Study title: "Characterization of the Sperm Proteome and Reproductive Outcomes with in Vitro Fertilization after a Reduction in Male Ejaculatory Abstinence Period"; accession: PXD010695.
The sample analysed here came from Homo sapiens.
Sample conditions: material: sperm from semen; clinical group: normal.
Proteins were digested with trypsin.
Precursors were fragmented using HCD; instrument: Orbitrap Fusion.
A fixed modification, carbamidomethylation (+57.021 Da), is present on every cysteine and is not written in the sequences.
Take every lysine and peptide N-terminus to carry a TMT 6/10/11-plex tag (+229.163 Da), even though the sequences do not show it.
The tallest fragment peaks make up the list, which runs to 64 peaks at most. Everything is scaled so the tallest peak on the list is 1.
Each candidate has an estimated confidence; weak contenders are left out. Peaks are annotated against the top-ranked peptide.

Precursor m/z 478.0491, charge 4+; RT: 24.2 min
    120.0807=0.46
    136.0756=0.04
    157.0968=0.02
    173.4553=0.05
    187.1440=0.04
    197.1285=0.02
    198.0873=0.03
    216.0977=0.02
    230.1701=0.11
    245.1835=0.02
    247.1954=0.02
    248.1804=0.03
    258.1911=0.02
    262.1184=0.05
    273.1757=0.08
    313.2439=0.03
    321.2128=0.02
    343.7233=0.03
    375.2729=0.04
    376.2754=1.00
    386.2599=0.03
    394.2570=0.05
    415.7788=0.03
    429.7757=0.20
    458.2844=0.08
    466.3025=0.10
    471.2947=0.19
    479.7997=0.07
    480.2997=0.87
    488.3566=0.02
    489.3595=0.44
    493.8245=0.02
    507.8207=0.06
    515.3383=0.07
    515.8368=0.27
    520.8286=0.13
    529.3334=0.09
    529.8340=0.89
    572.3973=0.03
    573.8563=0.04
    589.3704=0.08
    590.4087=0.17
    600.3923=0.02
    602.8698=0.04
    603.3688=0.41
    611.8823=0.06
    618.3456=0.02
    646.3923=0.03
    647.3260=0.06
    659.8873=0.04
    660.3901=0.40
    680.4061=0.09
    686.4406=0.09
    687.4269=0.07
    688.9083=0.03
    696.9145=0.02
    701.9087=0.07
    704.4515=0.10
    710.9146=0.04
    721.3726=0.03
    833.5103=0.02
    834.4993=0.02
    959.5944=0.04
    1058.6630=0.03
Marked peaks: y1 = 376.2754, y2 = 489.3595, y2++ = 245.1835, y3 = 590.4087, y4 = 704.4515, b3++ = 394.2570, b4++ = 429.7757, b5 = 959.5944, b5++ = 480.2997, b6 = 1058.6630, b6++ = 529.8340, b7++ = 603.3688, b8++ = 660.3901, b9++ = 710.9146, y3-H2O = 572.3973, y4-H2O = 686.4406, y4-NH3 = 687.4269, y4-H2O++ = 343.7233, y5-H2O = 833.5103, y5-NH3 = 834.4993, b5-H2O++ = 471.2947, b6-H2O++ = 520.8286, b9-H2O++ = 701.9087, NT-H2O internal = 198.0873, NT internal = 216.0977, FN internal = 262.1184, imm. F = 120.0807, cleaved tag = 230.1701
Best match: EKAATVFNTLK 0.99
PTMs: only the fixed ones | Molecular formula: C79[13C]12H152N17[15N]3O23 | Matched intensity: 77% | Bonds covered: 8 of 10 | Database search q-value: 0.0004 | Species: Homo sapiens